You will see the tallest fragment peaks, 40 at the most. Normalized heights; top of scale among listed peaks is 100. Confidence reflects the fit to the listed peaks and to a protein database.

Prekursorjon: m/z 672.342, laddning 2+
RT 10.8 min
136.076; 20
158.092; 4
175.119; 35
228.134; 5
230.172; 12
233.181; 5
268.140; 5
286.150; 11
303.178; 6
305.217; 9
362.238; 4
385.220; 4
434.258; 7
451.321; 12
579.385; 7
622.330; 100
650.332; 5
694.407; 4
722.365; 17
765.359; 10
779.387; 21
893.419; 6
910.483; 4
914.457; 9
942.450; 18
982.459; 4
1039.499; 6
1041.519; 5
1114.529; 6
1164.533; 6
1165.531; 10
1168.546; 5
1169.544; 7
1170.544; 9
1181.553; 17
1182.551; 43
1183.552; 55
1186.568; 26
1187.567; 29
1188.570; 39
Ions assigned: 175.119: y(1), 303.178: y(2), 622.330: y(5), 982.459: y(9), 362.238: b(1), 722.365: b(5), 779.387: b(6), 942.450: b(7), 1041.519: b(8), 158.092: y(1)-NH3, 286.150: y(2)-NH3, 385.220: y(3)-NH3, 914.457: a(7), 228.134: int(VQ), 136.076: Y immonium, 305.217: tag ion
First choice: [+304.2071]-GSGTN[+0.9840]GYVQR
Assignment confidence: 90%
Mods: a TMTpro tag on the N-terminus and deamidation on N5
Chemical formula: C50[13C]7H91N15[15N]2O20
Protein: Serine/arginine repetitive matrix protein 2 (SRRM2, Q9UQ35)
Residues: 12-21

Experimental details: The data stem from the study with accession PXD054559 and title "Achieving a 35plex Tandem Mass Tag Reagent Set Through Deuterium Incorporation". The sample originates from Homo sapiens. The sample: material: cells. Proteolysis: trypsin. The fragmentation method was HCD.